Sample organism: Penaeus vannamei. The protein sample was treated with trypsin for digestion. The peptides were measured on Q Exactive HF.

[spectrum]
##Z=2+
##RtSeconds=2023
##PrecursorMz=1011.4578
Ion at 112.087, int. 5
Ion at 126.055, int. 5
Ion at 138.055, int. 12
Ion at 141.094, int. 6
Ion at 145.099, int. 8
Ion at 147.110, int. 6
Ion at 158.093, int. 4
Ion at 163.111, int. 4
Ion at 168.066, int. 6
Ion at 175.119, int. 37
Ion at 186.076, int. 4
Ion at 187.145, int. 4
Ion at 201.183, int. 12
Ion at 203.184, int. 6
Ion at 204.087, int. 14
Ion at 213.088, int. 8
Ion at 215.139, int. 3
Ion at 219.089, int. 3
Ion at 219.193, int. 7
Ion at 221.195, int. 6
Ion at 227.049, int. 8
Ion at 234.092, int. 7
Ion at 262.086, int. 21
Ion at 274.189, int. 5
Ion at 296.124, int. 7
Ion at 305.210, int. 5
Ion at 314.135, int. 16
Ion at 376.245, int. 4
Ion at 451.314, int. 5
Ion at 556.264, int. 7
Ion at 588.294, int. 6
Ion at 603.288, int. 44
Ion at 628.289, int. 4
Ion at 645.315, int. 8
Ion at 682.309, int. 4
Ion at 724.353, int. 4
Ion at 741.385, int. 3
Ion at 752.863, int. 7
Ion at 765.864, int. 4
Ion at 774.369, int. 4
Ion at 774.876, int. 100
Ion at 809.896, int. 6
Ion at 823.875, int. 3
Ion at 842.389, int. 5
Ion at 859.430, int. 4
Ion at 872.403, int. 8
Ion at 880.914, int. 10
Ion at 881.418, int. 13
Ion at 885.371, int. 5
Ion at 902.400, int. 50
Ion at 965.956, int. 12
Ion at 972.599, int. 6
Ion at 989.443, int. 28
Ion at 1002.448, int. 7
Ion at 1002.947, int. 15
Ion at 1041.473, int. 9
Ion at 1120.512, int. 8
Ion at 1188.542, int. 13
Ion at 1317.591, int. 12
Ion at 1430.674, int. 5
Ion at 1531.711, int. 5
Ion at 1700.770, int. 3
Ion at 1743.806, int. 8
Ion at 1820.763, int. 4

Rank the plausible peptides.
TC[Carbamidomethyl]PDTLEFRPC[Carbamidomethyl]GPGC[Carbamidomethyl]VR
Est. probability: 99%

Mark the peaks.
175.119 -> y1 +R, 274.189 -> y2 +V, 588.294 -> y5 +PGC[Carbamidomethyl], 645.315 -> y6 +G, 902.400 -> y8 +PC[Carbamidomethyl], 603.288 -> y10²⁺ +FR, 724.353 -> y12²⁺ +LE, 774.876 -> y13²⁺ +T, 880.914 -> y15²⁺ +PD, 262.086 -> b2 +TC[Carbamidomethyl], 1120.512 -> b9, 158.093 -> y1-NH3, 628.289 -> y6-NH3, 885.371 -> y8-NH3, 1041.473 -> y9-NH3, 1188.542 -> y10-NH3, 1317.591 -> y11-NH3, 1430.674 -> y12-NH3, 1531.711 -> y13-NH3, 765.864 -> y13-H2O²⁺, 823.875 -> y14-NH3²⁺, 1743.806 -> y15-NH3, 872.403 -> y15-NH3²⁺, 234.092 -> a2, 1002.448 -> parent-H2O²⁺, 1002.947 -> parent-NH3²⁺, 187.145 -> int. TL-CO, 213.088 -> int. PD, 215.139 -> int. TL, 296.124 -> int. PDT-H2O, 314.135 -> int. PDT, 556.264 -> int. PDTLE, 112.087 -> R-NH3 immonium, 881.418 -> y15²⁺ iso1

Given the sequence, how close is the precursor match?
Calculated m/z 1011.4531 implies an error of +4.6 ppm.